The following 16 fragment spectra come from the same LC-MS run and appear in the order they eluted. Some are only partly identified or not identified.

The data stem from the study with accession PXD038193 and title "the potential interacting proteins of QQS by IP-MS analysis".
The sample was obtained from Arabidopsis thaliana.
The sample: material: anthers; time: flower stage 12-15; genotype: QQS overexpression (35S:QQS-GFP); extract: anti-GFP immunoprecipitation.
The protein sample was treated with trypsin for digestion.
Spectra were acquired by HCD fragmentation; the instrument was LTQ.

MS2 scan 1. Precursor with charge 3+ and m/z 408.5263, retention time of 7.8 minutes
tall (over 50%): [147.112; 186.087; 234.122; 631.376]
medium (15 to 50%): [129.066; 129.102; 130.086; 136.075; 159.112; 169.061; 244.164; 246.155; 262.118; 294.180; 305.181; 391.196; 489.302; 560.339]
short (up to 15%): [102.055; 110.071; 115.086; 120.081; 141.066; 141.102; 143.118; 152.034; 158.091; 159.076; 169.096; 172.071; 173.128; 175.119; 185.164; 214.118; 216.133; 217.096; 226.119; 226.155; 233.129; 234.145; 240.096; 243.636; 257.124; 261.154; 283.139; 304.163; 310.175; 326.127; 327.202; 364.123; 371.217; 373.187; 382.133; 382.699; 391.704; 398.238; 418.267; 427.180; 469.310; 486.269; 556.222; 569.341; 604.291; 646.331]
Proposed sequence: EHDLQDPQNK
How sure: 90%
Could also be: -
Calculated mass: 1222.5578 Da | Intensity explained: 22%
Peak identities:
  147.112 y(1)
  129.102 y(1)-H2O
  130.086 y(1)-NH3
  102.055 a(1)
  486.269 y(4)
  261.154 y(2)
  364.123 b(3)-H2O
  110.071 imm H
  243.636 y(4)++
  382.133 b(3)
Likely co-fragmented peptide: GQAAALASK, charge 2, m/z 408.73; its peaks: b(2) 186.087, y(2) 234.145, b(3) 257.124, y(3) 305.181, y(4) 418.267, y(5) 489.302, y(6) 560.339, y(7) 631.376

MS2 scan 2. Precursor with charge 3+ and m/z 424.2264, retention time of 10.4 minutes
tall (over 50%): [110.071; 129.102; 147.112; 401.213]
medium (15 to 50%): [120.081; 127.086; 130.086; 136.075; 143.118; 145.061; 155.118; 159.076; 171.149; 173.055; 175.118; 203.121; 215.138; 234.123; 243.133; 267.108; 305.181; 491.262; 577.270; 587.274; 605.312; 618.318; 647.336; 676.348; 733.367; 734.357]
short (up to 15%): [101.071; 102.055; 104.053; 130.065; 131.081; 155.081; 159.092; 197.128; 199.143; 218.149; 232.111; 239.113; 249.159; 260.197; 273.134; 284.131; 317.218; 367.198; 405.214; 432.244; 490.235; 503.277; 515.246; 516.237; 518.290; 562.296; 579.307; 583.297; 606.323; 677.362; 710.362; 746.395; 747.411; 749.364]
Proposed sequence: LKPGENEADGLK
How sure: 90%
Could also be: -
Calculated mass: 1269.6565 Da | Intensity explained: 19%
Peak identities:
  129.102 y(1)-H2O
  147.112 y(1)
  130.086 y(1)-NH3
  317.218 y(3)
  102.055 imm E
  260.197 y(2)
  515.246 y(10)++
  432.244 y(4)
  503.277 y(5)

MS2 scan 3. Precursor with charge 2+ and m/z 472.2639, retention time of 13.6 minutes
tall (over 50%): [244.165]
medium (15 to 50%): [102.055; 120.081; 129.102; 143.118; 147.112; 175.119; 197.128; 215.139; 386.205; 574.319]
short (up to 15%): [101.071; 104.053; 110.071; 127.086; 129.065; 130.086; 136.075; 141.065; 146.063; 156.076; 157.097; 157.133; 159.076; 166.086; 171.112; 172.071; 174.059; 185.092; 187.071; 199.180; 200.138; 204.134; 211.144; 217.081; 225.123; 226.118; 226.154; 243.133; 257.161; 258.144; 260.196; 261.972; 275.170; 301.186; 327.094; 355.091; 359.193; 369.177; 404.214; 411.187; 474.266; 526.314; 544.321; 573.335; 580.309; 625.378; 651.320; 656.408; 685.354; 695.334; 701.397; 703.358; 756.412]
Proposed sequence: LEQVEVAR
How sure: 90%
Could also be: -
Calculated mass: 942.5134 Da | Intensity explained: 18%
Peak identities:
  215.139 a(2)
  175.119 y(1)
  102.055 imm E
  243.133 b(2)
  101.071 imm Q
  701.397 y(6)
  225.123 b(2)-H2O
  573.335 y(5)
  474.266 y(4)

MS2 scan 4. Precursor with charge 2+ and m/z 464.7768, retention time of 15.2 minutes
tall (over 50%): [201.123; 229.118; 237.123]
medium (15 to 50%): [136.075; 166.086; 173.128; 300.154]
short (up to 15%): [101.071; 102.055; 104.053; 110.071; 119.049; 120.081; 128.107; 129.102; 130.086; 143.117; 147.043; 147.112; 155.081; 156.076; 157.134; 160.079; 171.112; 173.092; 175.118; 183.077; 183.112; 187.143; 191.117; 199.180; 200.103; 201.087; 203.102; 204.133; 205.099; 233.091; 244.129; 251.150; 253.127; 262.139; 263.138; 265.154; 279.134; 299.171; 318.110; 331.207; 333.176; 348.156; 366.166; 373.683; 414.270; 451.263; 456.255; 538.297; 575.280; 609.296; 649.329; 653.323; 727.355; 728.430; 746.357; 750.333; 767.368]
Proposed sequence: TVTNVGPIK
How sure: 90%
Could also be: -
Calculated mass: 927.5389 Da | Intensity explained: 22%
Peak identities:
  201.123 b(2)
  173.128 a(2)
  728.430 y(7)
  129.102 y(1)-H2O
  147.112 y(1)
  130.086 y(1)-NH3
  414.270 y(4)
  183.112 b(2)-H2O
  456.255 parent-NH3++

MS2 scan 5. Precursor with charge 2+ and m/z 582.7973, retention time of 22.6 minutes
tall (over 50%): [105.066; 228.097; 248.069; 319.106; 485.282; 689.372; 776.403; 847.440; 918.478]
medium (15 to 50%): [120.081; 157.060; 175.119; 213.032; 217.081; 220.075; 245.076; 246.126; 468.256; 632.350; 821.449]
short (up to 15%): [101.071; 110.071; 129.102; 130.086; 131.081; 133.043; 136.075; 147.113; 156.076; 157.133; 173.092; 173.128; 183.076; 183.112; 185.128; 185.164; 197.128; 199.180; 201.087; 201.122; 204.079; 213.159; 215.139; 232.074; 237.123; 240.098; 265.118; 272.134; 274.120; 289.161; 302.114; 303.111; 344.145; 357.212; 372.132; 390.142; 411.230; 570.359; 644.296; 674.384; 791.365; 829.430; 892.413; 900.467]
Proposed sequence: DEVFEEIKR
How sure: 90%
Could also be: -
Calculated mass: 1163.5823 Da | Intensity explained: 11%
Peak identities:
  245.076 b(2)
  175.119 y(1)
  120.081 imm F
  217.081 a(2)
  821.449 y(6)
  674.384 y(5)
  344.145 b(3)
  411.230 y(6)++

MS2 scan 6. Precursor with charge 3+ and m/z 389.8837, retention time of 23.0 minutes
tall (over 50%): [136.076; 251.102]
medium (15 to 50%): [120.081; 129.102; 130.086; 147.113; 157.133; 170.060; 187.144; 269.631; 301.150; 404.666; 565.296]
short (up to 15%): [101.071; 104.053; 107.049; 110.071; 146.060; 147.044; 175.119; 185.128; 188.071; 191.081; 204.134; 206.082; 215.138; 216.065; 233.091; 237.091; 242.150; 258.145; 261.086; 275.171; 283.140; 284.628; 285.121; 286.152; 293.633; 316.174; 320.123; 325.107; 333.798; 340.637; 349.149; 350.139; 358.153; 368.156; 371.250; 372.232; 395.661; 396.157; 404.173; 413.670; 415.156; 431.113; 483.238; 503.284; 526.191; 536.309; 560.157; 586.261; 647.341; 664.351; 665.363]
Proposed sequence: TEHLLALDGAK
How sure: 90%
Could also be: -
Calculated mass: 1166.6295 Da | Intensity explained: 16%
Peak identities:
  147.113 y(1)
  129.102 y(1)-H2O
  130.086 y(1)-NH3
  275.171 y(3)
  110.071 imm H
  368.156 b(3)
  665.363 b(6)
  258.145 y(3)-NH3
  503.284 y(5)

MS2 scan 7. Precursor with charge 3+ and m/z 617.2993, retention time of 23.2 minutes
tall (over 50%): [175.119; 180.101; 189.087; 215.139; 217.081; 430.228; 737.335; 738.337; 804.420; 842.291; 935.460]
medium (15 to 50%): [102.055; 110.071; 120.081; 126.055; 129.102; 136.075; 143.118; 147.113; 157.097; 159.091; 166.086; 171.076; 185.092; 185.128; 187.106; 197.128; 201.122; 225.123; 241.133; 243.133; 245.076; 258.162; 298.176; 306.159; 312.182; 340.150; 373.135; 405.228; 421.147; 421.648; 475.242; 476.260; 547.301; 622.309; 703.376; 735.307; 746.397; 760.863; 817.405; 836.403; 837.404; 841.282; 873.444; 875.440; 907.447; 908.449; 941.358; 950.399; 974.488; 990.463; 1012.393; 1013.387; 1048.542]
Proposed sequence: SEISDSTEKPIWNSEK
How sure: 90%
Could also be: -
Calculated mass: 1848.8741 Da | Intensity explained: 17%
Peak identities:
  217.081 b(2)
  189.087 a(2)
  760.863 y(13)++
  873.444 y(7)
  129.102 y(1)-H2O
  817.405 y(14)++
  147.113 y(1)
  102.055 imm E
  159.091 imm W
Likely co-fragmented peptide: C[Carbamidomethyl]ENHNADVAVDFYHR, charge 3, m/z 616.27; its peaks: y(1) 175.119, y(3) 475.242, y(4) 622.309, y(5) 737.335, y(6) 836.403, b(7) 841.282

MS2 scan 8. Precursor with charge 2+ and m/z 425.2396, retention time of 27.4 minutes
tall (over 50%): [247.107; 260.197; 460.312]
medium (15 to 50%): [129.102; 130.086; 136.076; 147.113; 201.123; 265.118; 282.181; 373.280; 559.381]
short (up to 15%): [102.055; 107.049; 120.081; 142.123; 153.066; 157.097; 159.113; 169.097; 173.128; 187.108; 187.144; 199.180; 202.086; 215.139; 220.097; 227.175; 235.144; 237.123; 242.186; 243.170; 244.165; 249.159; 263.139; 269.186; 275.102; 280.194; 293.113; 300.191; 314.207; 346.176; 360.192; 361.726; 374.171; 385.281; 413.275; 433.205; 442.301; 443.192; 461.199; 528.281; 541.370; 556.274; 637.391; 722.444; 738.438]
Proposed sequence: TYLDLPK
How sure: 35%
Could also be: something unlisted [65%]
Peak identities:
  247.107 b(2)-H2O
  147.113 y(1)
  136.076 imm Y
  265.118 b(2)
  129.102 y(1)-H2O
  130.086 y(1)-NH3
  237.123 a(2)
  360.192 b(3)-H2O
  244.165 y(2)

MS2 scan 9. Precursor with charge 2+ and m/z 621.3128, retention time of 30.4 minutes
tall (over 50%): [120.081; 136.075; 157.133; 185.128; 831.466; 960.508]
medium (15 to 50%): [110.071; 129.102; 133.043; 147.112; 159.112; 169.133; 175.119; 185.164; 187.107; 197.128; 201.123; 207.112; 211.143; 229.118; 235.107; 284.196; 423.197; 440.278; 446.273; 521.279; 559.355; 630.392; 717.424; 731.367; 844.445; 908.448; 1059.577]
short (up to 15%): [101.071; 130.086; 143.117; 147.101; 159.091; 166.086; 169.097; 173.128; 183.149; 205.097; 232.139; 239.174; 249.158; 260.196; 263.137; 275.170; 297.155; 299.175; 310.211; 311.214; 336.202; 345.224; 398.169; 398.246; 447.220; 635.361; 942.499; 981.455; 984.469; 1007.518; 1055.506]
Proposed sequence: SVFGGSDFVQAK
How sure: 90%
Could also be: -
Calculated mass: 1240.6088 Da | Intensity explained: 17%
Peak identities:
  120.081 imm F
  159.112 a(2)
  201.123 y(2)-NH3
  129.102 y(1)-H2O
  147.112 y(1)
  187.107 b(2)
  908.448 y(9)
  130.086 y(1)-NH3
  169.097 b(2)-H2O
  101.071 imm Q
  1055.506 y(10)

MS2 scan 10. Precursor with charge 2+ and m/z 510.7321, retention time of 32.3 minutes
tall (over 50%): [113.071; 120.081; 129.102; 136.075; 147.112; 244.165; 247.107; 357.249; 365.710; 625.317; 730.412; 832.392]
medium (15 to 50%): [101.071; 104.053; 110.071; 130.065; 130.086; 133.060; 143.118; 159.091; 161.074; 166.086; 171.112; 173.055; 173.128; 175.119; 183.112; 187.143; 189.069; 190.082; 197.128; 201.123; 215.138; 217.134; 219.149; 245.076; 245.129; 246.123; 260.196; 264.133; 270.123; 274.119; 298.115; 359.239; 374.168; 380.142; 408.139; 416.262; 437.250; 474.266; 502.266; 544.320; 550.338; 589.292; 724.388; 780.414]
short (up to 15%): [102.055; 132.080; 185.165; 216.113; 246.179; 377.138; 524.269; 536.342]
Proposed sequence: GMGWDDLAR
How sure: 90%
Could also be: -
Calculated mass: 1019.4495 Da | Intensity explained: 15%
Peak identities:
  832.392 y(7)
  175.119 y(1)
  589.292 y(5)
  161.074 a(2)
  159.091 imm W
  474.266 y(4)
  189.069 b(2)
  359.239 y(3)
  104.053 imm M

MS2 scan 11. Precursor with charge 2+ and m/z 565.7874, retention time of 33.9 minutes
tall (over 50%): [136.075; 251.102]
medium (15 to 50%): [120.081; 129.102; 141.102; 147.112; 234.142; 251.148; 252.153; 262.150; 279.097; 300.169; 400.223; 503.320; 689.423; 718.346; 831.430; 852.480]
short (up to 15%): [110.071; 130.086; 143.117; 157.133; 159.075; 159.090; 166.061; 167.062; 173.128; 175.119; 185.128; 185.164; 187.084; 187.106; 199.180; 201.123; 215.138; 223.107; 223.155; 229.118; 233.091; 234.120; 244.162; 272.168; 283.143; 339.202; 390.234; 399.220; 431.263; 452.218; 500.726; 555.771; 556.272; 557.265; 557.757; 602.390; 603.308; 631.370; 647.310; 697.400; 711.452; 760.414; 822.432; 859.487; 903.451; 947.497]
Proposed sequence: DYYSVLGVSK
How sure: 99%
Could also be: -
Calculated mass: 1129.5655 Da | Intensity explained: 36%
Peak identities:
  251.102 a(2)
  136.075 imm Y
  689.423 y(7)
  852.480 y(8)
  279.097 b(2)
  503.320 y(5)
  129.102 y(1)-H2O
  147.112 y(1)
  234.142 y(2)
  390.234 y(4)
  602.390 y(6)
  130.086 y(1)-NH3

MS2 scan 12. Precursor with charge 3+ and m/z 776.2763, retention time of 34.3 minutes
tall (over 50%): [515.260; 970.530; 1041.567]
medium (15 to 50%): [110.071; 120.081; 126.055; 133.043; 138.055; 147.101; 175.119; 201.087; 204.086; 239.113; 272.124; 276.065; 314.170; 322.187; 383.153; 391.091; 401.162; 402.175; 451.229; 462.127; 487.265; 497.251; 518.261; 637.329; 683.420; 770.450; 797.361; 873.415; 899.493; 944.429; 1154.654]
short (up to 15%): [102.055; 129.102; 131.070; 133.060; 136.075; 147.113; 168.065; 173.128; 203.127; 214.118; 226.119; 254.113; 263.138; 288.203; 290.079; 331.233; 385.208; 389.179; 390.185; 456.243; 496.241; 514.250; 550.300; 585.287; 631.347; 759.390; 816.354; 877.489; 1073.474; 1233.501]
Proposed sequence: DC[Carbamidomethyl]DAC[Carbamidomethyl]DGDGQC[Carbamidomethyl]EFC[Carbamidomethyl]SVEFR
How sure: 99%
Could also be: -
Calculated mass: 2325.8031 Da | Intensity explained: 24%
Peak identities:
  797.361 y(6)
  120.081 imm F
  637.329 y(5)
  175.119 y(1)
  944.429 y(7)
  322.187 y(2)
  133.043 imm C(cam)
  451.229 y(3)
  391.091 b(3)
  276.065 b(2)
  462.127 b(4)
  1073.474 y(8)
  1233.501 y(9)
  102.055 imm E
  550.300 y(4)
  226.119 y(3)++

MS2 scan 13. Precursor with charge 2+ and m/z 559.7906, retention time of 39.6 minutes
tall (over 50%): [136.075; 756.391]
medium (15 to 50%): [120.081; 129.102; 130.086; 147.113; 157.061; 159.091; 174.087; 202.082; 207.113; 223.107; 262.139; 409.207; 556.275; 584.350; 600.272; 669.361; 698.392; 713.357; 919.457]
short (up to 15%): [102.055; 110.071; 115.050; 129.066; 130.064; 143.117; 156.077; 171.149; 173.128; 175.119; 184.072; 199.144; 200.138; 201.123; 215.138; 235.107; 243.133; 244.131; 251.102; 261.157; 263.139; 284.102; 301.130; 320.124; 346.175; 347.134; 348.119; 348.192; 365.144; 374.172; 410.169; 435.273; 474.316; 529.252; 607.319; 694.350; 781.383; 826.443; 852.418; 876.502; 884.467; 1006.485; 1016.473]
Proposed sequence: FSWNPAGAIR
How sure: 90%
Could also be: -
Calculated mass: 1117.5669 Da | Intensity explained: 18%
Peak identities:
  120.081 imm F
  584.350 y(6)
  159.091 imm W
  207.113 a(2)
  698.392 y(7)
  235.107 b(2)
  175.119 y(1)
  884.467 y(8)
Likely co-fragmented peptide: NSYSIFFDK, charge 2, m/z 560.77; its peaks: y(1) 147.113, b(2) 202.082, y(2) 262.139, b(3) 365.144, y(3) 409.207, y(4) 556.275, y(5) 669.361, y(6) 756.391, y(7) 919.457, y(8) 1006.485

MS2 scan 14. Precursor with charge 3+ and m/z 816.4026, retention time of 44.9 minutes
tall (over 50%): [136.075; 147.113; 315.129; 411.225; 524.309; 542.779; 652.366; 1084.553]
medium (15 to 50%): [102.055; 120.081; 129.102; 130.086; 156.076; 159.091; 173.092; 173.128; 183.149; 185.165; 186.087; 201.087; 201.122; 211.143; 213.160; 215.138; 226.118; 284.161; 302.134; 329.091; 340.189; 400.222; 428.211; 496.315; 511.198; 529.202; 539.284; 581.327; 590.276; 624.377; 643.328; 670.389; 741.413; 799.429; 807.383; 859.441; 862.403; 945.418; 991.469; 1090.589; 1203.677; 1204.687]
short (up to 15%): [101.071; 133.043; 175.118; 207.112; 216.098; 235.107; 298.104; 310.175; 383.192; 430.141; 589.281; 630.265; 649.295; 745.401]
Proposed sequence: EGC[Carbamidomethyl]TVTTLTVTAEPQNWQNAVK
How sure: 60%
Could also be: something unlisted [40%]
Peak identities:
  1084.553 y(9)
  542.779 y(9)++
  147.113 y(1)
  129.102 y(1)-H2O
  862.403 b(8)
  159.091 imm W
  130.086 y(1)-NH3
  529.202 b(5)-H2O
  859.441 y(7)
  329.091 b(3)-H2O
  102.055 a(1)
  302.134 int(TAE)
  101.071 imm Q
  745.401 y(6)
  133.043 imm C(cam)
  430.141 b(4)-H2O

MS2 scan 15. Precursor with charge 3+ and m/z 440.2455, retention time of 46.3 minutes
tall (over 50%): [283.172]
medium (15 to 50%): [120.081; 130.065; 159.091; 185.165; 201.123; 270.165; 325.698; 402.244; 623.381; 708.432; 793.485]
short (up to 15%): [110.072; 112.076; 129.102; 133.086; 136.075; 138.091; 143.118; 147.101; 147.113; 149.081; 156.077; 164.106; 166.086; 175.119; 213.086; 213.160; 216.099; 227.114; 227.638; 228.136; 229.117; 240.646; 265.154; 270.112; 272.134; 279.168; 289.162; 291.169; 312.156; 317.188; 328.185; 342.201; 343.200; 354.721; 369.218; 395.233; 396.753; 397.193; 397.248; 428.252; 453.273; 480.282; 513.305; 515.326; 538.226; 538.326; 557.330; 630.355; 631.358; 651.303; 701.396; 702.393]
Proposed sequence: VIDLFSSPDVVK
How sure: 90%
Could also be: -
Calculated mass: 1317.7180 Da | Intensity explained: 21%
Peak identities:
  120.081 imm F
  270.165 y(5)-H2O++
  185.165 a(2)
  328.185 b(3)
  213.160 b(2)
  129.102 y(1)-H2O
  147.113 y(1)
  557.330 y(5)
  279.168 y(5)++
Likely co-fragmented peptide: VINTWADIINR, charge 3, m/z 438.91; its peaks: y(1) 175.119, y(2) 289.162, y(3) 402.244, b(4) 428.252, y(4) 515.326, y(5) 630.355, y(6) 701.396

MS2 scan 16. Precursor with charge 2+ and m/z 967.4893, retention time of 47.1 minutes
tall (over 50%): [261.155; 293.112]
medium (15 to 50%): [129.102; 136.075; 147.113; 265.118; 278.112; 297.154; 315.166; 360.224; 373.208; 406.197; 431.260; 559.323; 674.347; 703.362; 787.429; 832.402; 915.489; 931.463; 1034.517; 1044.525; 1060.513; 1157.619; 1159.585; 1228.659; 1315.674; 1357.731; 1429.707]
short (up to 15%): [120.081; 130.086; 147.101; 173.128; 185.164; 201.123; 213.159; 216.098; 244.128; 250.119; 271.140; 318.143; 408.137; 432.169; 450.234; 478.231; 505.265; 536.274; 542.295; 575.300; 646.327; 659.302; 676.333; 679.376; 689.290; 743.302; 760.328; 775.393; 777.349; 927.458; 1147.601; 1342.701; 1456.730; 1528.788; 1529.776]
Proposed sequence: YEIVNGVVEVEGAAEEVK
How sure: 99%
Could also be: -
Calculated mass: 1932.9680 Da | Intensity explained: 43%
Peak identities:
  293.112 b(2)
  136.075 imm Y
  1159.585 y(11)
  406.197 b(3)
  265.118 a(2)
  1429.707 y(14)
  129.102 y(1)-H2O
  1060.513 y(10)
  147.113 y(1)
  1315.674 y(13)
  703.362 y(7)
  832.402 y(8)
  931.463 y(9)
  659.302 b(6)-NH3
  271.140 int(VNG)
  575.300 y(5)
  676.333 b(6)
  775.393 b(7)
  505.265 b(4)
  130.086 y(1)-NH3
  1528.788 y(15)